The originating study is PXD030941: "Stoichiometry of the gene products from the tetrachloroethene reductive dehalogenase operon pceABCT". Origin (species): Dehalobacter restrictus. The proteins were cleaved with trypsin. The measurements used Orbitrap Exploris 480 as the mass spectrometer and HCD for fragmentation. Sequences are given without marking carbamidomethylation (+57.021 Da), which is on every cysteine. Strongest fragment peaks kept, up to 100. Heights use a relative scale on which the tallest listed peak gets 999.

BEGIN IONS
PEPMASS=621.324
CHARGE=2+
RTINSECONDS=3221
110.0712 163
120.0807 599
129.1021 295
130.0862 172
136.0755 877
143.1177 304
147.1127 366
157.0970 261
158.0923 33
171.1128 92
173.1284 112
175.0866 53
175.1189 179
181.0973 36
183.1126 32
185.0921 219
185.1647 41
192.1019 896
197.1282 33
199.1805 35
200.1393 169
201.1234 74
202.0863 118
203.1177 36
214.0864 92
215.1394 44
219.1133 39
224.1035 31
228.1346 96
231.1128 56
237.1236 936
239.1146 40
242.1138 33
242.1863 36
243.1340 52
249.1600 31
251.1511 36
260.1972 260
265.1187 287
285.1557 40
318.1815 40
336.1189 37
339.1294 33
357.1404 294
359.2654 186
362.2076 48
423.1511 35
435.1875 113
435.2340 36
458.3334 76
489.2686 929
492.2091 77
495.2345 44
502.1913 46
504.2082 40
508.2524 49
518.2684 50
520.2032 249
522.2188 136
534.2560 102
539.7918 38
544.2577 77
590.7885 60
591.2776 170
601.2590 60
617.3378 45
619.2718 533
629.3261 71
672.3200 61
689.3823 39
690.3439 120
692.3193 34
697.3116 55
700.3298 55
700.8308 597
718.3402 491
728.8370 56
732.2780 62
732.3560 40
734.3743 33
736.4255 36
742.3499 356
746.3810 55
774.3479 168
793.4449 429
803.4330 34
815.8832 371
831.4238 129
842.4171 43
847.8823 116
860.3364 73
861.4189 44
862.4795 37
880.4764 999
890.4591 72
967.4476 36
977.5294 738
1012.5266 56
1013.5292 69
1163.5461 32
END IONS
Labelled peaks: 129.10 [y1-18], 130.09 [y1-17], 136.08 [Imm-Y], 147.11 [y1], 224.10 [internal PSG-18], 237.12 [a2], 242.11 [internal PSG], 242.19 [y2-18], 260.20 [y2], 265.12 [b2], 336.12 [internal GDY], 357.14 [internal PSGD], 359.27 [y3], 362.21 [internal YVV], 423.15 [internal SGDY], 435.19 [internal GDYV], 458.33 [y4], 489.27 [y9^2], 520.20 [internal PSGDY], 539.79 [y10^2], 619.27 [internal PSGDYV], 736.43 [y6], 793.44 [y7], 880.48 [y8], 977.53 [y9]
Leading candidate: YTPSGDYVVIK - very high
Elemental formula: C58H88N12O18 | Monoisotopic mass: 1240.6340 Da | Bonds covered: 9 of 10 | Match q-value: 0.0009 | Taxon: Dehalobacter restrictus | Order not fixed by the main ion series: D6-Y7
Probable second peptide in the scan: GLFM[+15.9949]GYYRDEVNTQR [z=3] - 171.11 [b2], 175.12 [y1], 318.18 [b3], 518.27 [y4], 617.34 [y5], 746.38 [y6]